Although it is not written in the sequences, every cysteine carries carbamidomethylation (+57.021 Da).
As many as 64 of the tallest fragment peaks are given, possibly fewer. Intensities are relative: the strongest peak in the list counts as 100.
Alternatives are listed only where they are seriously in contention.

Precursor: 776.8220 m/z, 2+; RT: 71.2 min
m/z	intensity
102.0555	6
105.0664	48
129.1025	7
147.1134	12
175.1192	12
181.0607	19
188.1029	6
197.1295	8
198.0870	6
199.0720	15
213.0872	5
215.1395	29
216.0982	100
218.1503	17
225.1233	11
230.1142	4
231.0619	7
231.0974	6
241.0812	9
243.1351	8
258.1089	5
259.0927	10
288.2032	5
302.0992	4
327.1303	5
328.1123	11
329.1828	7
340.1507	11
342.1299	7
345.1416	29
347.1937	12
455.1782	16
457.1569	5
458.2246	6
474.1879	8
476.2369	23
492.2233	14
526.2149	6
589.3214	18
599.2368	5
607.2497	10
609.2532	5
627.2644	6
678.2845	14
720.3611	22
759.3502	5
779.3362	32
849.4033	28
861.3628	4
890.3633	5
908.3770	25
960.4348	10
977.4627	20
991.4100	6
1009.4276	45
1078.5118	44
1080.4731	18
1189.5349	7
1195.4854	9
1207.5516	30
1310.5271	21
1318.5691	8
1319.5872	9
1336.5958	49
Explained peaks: y1 +R = 175.12, y4 +AMN[Deamidated] = 492.22, y5 +D = 607.25, y6 +A = 678.28, y7 +T = 779.34, y8 +E = 908.38, y9 +T = 1009.43, y10 +A = 1080.47, y11 +D = 1195.49, y12 +D = 1310.53, b2 +EL = 243.14, y8-H2O = 890.36, y9-H2O = 991.41, b2-H2O = 225.12, b3-H2O = 340.15, b4-H2O = 455.18, b5-H2O = 526.21, b6-H2O = 627.26, a1 = 102.06, a2 = 215.14, internal-ADA = 258.11, internal-DDA = 302.10
First choice: ELDDATETADAMN[Deamidated]R - highly likely, 90%
Error: -4.1 ppm
Cleavages seen: 10 of 13
Protein: Myosin-9 (MYH9, P14105)
Protein positions: 1898-1911
Measured neutral mass: 1551.629 Da
Order not fixed by the main ion series: E1-L2, A11-N13

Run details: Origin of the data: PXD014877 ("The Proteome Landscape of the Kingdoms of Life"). Sample conditions: organism: Gallus gallus; fraction: high-pH fraction 7. Digest: trypsin. The mass spectrometer used was Q Exactive, with HCD as the fragmentation method.